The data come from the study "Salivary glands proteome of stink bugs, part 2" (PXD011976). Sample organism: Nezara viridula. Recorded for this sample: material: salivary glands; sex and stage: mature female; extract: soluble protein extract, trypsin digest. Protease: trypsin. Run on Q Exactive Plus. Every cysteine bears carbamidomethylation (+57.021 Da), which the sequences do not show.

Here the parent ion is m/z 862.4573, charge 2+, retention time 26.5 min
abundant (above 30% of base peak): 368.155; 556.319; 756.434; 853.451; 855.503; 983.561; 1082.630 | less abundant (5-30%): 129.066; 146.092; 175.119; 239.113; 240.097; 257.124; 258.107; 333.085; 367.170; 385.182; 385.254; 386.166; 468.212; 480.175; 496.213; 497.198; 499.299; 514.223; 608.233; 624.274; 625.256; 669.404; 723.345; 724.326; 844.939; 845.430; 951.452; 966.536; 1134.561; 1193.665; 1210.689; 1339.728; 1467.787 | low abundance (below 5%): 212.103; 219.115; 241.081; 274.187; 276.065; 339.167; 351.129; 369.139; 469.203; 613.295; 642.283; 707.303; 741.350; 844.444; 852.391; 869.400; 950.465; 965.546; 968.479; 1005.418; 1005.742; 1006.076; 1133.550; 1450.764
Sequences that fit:
  QQQEQVQVSLGPQVR (confidence 99%)
Mods: none | Formula: C72H122N24O25 | Calculated monoisotopic mass: 1722.9013 Da | Precursor error: -0.7 ppm | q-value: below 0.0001 | Species: Nezara viridula | Observed mass: 1722.900 Da | Stretches of unproven order: P12-Q13
Assignments:
m/z 175.119: y1
m/z 239.113: b2-H2O
m/z 240.097: b2-NH3
m/z 257.124: b2
m/z 258.107: int(QE)
m/z 274.187: y2
m/z 367.170: b3-H2O
m/z 368.155: b3-NH3
m/z 385.182: b3
m/z 386.166: int(QQE)
m/z 496.213: b4-H2O
m/z 497.198: b4-NH3
m/z 499.299: y4
m/z 514.223: b4
m/z 556.319: y5
m/z 624.274: b5-H2O
m/z 625.256: b5-NH3
m/z 642.283: b5
m/z 669.404: y6
m/z 723.345: b6-H2O
m/z 724.326: b6-NH3
m/z 741.350: b6
m/z 756.434: y7
m/z 853.451: p-H2O^2+
m/z 855.503: y8
m/z 950.465: b8-H2O
m/z 951.452: b8-NH3
m/z 965.546: y9-H2O
m/z 966.536: y9-NH3
m/z 968.479: b8
m/z 983.561: y9
m/z 1082.630: y10
m/z 1193.665: y11-NH3
m/z 1210.689: y11
m/z 1339.728: y12
m/z 1450.764: y13-NH3
m/z 1467.787: y13